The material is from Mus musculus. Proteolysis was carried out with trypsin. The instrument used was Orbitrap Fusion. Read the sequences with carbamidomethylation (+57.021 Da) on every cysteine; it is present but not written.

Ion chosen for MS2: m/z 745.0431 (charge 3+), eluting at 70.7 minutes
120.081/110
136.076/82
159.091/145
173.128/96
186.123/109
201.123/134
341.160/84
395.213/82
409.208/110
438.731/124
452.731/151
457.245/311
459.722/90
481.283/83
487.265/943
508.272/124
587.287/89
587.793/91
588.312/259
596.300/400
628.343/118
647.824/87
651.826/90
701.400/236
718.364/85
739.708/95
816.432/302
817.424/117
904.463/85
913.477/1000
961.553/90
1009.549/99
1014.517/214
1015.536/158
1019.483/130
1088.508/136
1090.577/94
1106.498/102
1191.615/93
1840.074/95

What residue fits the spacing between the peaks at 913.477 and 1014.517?
The gap equals 101.040 and corresponds to threonine (T), which has a residue mass of 101.048.

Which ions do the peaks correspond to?
913.477 -> y_8 | 487.265 -> y_4 | 457.245 -> y_8^2 | 816.432 -> y_7 | 588.312 -> y_5 | 701.400 -> y_6 | 1014.517 -> y_9 | 452.731 -> b_7^2 | 159.091 -> W immonium | 1088.508 -> b_9-H2O | 201.123 -> SI internal | 1019.483 -> b_8 | 120.081 -> F immonium | 1106.498 -> b_9 | 173.128 -> SI-CO internal | 651.826 -> b_11-H2O^2 | 904.463 -> b_7 | 341.160 -> PGW internal

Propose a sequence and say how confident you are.
DDFRKELDSITPDITPGWK
Estimated probability: 0.99
Other contenders: none

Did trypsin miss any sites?
2, C-terminal to R4 and K5.